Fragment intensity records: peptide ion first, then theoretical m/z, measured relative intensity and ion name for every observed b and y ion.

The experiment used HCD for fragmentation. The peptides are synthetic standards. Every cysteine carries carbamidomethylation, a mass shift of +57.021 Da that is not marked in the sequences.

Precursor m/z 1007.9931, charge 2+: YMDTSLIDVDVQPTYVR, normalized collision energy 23
175.119	7	y1
274.187	6	y2
295.111	5	b2
410.138	8	b3
437.251	4	y3
511.186	10	b4
538.298	2	y4
598.218	8	b5
635.351	80	y5
711.302	27	b6
763.410	40	y6
824.386	26	b7
860.941	3	y15(2+)
862.478	18	y7
939.413	14	b8
977.505	60	y8
1038.481	18	b9
1076.573	26	y9
1153.508	10	b10
1191.600	100	y10
1252.577	11	b11
1304.684	62	y11
1380.635	15	b12
1417.769	21	y12
1504.801	13	y13
1605.848	5	y14
1720.875	5	y15
1741.799	1	b15

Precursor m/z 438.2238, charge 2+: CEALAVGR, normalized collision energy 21
175.119	1	y1
232.140	14	y2
290.081	48	b2
331.209	17	y3
361.118	45	b3
402.246	58	y4
474.202	9	b4
515.330	44	y5
545.239	4	b5
586.367	100	y6
644.307	2	b6
715.410	11	y7

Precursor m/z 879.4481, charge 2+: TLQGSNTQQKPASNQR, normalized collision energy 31
215.139	6	b2
343.198	2	b3
417.220	2	y3
504.252	4	y4
575.290	6	y5
672.342	100	y6
679.842	6	y12(2+)
702.342	2	b7
708.353	12	y13(2+)
772.382	20	y14(2+)
800.437	20	y7
828.924	4	y15(2+)
830.400	2	b8
928.496	18	y8
958.459	4	b9
1056.554	8	y9
1086.554	4	b10
1157.602	8	y10
1271.645	6	y11
1415.699	10	y13

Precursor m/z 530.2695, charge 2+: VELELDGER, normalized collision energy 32
175.119	9	y1
229.118	79	b2
342.202	8	b3
361.183	44	y3
416.214	2	y7(2+)
471.245	4	b4
476.210	24	y4
589.294	52	y5
718.337	50	y6
831.421	100	y7
960.463	22	y8

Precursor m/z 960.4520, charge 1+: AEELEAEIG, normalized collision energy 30
189.123	6	y2
201.087	71	b2
330.130	100	b3
443.214	60	b4
572.256	35	b5
643.293	36	b6
772.336	23	b7

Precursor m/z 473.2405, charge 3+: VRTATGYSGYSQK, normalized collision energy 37
147.113	12	y1
256.177	7	b2
275.171	10	y2
357.224	7	b3
362.203	36	y3
428.262	12	b4
525.267	17	y4
529.309	12	b5
582.288	37	y5
586.331	100	b6
669.320	46	y6
749.394	19	b7
832.384	2	y7
889.405	2	y8
893.448	3	b9

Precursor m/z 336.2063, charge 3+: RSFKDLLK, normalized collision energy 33
147.113	100	y1
244.140	81	b2
260.197	62	y2
317.669	58	b5(2+)
373.281	14	y3
374.211	18	b6(2+)
382.239	1	y6(2+)
391.209	71	b3
488.308	35	y4
519.304	32	b4
616.403	4	y5
634.331	93	b5
747.415	9	b6

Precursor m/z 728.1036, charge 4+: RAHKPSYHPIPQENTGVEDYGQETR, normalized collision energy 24
175.119	8	y1
276.167	16	y2
377.180	8	y6(2+)
405.209	21	y3
489.257	16	b8(2+)
499.215	8	y8(2+)
514.604	8	b13(3+)
533.268	11	y4
548.749	8	y9(2+)
552.618	16	b14(3+)
577.260	8	y10(2+)
586.301	39	b15(3+)
590.289	89	y5
594.325	58	b10(2+)
605.308	45	b16(3+)
627.784	8	y11(2+)
638.331	32	b17(3+)
681.345	21	b18(3+)
706.881	13	b12(2+)
719.687	16	b19(3+)
753.353	42	y6
771.402	26	b13(2+)
774.042	8	b20(3+)
793.049	8	b21(3+)
828.424	34	b14(2+)
835.735	8	b22(3+)
861.882	8	y15(2+)
868.380	68	y7
878.749	8	b23(3+)
878.948	18	b15(2+)
907.458	82	b16(2+)
956.992	34	b17(2+)
997.422	100	y8
1021.514	8	b18(2+)
1079.027	24	b19(2+)
1096.491	13	y9
1153.512	29	y10
1187.643	5	b10
1254.560	5	y11

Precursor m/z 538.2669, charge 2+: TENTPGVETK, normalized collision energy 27
147.113	3	y1
231.098	74	b2
248.160	10	y2
315.676	3	y6(2+)
345.140	13	b3
377.203	8	y3
423.222	1	y8(2+)
446.188	19	b4
476.271	2	y4
487.743	2	y9(2+)
533.293	6	y5
630.346	100	y6
699.331	2	b7
731.393	23	y7
845.436	93	y8
974.479	3	y9

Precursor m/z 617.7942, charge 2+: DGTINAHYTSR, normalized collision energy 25
175.119	19	y1
262.151	6	y2
274.103	47	b3
363.199	21	y3
387.187	8	b4
424.704	22	y7(2+)
481.246	34	y8(2+)
526.262	40	y4
531.770	24	y9(2+)
560.281	100	y10(2+)
572.267	9	b6
663.321	55	y5
709.326	11	b7
734.358	44	y6
848.401	85	y7
872.390	11	b8
961.485	16	y8
973.437	7	b9

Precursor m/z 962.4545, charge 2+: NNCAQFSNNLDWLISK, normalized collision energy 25
147.113	9	y1
229.093	20	b2
234.145	61	y2
347.229	37	y3
389.124	41	b3
460.161	25	b4
460.313	35	y4
588.219	32	b5
646.392	29	y5
735.288	20	b6
761.419	23	y6
822.320	7	b7
848.412	28	y14(2+)
874.503	8	y7
905.433	8	y15(2+)
988.546	17	y8
1050.406	7	b9
1102.589	32	y9
1163.490	9	b10
1189.621	88	y10
1278.517	10	b11
1336.690	100	y11
1464.748	46	y12
1535.785	40	y13
1577.680	8	b13
1690.764	13	b14
1695.816	9	y14

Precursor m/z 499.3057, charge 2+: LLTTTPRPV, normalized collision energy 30
215.139	7	y2
227.175	35	b2
328.223	6	b3
371.240	1	y3
386.222	2	y7(2+)
442.764	2	y8(2+)
468.293	32	y4
569.341	23	y5
670.388	30	y6
771.436	100	y7
884.520	6	y8

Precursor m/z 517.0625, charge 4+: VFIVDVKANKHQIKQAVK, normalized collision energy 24
147.113	1	y1
247.144	17	b2
360.228	3	b3
476.290	2	y8(2+)
497.975	18	y13(3+)
536.318	5	y14(3+)
569.341	21	y15(3+)
574.324	2	b5
607.035	100	y16(3+)
632.878	2	y11(2+)
656.058	38	y17(3+)
803.973	2	y14(2+)
853.507	1	y15(2+)

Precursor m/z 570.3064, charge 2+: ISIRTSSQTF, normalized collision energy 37
166.086	100	y1
201.123	20	b2
267.134	59	y2
373.214	3	b7(2+)
437.243	1	b8(2+)
470.309	15	b4
571.356	5	b5
658.388	18	b6
745.420	52	b7
826.405	11	y7
873.479	96	b8
939.489	18	y8
974.527	13	b9
1026.521	29	y9